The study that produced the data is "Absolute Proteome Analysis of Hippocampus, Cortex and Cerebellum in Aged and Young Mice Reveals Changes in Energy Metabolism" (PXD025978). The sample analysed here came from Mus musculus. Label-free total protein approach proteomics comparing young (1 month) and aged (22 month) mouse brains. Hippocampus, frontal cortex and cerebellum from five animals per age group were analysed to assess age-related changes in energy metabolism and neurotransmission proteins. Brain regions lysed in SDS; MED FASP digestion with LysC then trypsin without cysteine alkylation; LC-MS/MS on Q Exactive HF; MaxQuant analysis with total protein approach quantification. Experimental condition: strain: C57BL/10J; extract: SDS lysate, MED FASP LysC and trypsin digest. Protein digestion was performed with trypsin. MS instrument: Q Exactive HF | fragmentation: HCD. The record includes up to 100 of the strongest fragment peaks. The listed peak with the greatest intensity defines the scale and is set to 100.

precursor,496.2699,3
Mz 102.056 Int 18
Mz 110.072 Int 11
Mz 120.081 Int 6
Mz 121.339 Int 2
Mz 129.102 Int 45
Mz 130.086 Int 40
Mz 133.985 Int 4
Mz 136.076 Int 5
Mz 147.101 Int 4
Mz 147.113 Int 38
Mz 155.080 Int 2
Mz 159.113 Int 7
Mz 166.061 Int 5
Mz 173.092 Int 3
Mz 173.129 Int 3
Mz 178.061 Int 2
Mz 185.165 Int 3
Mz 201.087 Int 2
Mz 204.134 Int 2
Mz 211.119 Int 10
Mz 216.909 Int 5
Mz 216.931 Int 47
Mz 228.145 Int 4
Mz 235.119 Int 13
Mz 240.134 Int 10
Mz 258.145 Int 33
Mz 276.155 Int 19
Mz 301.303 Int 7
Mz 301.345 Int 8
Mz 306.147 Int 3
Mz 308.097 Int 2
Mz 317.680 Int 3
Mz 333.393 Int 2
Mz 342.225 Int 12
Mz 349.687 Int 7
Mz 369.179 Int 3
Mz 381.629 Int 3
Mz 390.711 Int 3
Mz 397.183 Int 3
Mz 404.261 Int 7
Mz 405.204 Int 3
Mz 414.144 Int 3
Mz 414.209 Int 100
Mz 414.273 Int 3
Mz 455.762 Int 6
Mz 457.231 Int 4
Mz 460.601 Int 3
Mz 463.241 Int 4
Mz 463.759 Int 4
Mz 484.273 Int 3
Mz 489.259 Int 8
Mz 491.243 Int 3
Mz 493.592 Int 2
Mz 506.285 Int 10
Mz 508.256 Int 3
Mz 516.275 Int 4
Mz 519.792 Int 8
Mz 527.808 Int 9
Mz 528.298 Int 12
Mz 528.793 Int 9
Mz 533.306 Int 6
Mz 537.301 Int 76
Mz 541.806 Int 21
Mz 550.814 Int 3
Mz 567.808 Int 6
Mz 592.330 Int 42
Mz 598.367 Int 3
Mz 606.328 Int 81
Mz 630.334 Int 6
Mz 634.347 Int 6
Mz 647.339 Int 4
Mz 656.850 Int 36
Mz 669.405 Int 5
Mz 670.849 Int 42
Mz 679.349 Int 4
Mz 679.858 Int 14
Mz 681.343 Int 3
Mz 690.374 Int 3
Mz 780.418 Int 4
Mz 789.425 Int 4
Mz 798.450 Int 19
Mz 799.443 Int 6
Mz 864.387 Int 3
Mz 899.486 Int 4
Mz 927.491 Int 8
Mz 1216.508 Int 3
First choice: ARADQRVLTAEEK [99%]
Modified residues: none | Elemental formula: C61H107N21O22 | Error: -1.4 ppm | Intensity explained: 59% | Bonds covered: 9 of 12 | Species: Mus musculus | Residues the ladder does not order: A1-R2, A3-D4, Q5-R6
Fragment ions: b(4) 414.209 | b(11) 2+ 606.328 | y(9) 2+ 537.301 | y(1)-H2O 129.102 | b(12) 2+ 670.849 | y(1)-NH3 130.086 | y(1) 147.113 | y(2)-H2O 258.145 | b(10) 2+ 541.806 | y(2) 276.155 | imm E 102.056 | y(9)-H2O 2+ 528.298 | b(9) 2+ 506.285 | b(2)-NH3 211.119 | y(9)-NH3 2+ 528.793 | b(6) 2+ 349.687 | y(11) 2+ 630.334 | b(8) 2+ 455.762 | y(7) 789.425 | b(2) 228.145 | b(7)-NH3 780.418 | b(6)-NH3 681.343 | y(6) 690.374 | b(4)-NH3 397.183 | internal TA 173.092 | b(7)-NH3 2+ 390.711 | internal AE 201.087 | internal TA-H2O 155.080